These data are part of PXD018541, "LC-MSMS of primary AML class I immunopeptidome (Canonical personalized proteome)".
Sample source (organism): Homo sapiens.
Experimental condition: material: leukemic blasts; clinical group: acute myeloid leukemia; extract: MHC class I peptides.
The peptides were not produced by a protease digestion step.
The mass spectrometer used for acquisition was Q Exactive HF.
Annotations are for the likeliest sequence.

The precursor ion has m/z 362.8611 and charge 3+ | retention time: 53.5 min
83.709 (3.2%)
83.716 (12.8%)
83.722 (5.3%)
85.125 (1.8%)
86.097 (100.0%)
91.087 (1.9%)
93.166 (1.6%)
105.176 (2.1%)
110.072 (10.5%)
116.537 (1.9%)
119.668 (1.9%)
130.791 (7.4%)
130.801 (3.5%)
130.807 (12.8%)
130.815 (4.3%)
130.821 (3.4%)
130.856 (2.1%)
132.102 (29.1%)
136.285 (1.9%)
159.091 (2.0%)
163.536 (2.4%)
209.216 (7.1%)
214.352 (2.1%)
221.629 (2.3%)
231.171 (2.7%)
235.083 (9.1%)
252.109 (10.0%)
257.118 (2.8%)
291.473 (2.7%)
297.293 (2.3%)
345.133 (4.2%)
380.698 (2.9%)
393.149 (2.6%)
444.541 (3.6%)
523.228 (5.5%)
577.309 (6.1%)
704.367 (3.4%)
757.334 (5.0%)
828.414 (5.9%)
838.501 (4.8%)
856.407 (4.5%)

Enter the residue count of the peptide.
9 residues.

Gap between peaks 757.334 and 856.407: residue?
The match is valine (V): gap 99.073, residue mass 99.068.

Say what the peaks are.
132.102 is y1 +L, 231.171 is y2 +V, 252.109 is b2 +NH, 757.334 is b6, 856.407 is b7 +V, 235.083 is b2-NH3, 828.414 is a7, 86.097 is L/I immonium, 110.072 is H immonium

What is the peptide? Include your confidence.
  NHFDRSVVL (prob. 99%)

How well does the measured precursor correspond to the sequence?
Referenced to the computed m/z of 362.8612, the error is -0.3 ppm.

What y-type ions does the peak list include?
y1 and y2.

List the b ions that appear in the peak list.
b2, b6 and b7.

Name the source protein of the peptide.
Transmembrane protein 131-like (TMEM131L, A2VDJ0), residues 414 to 422.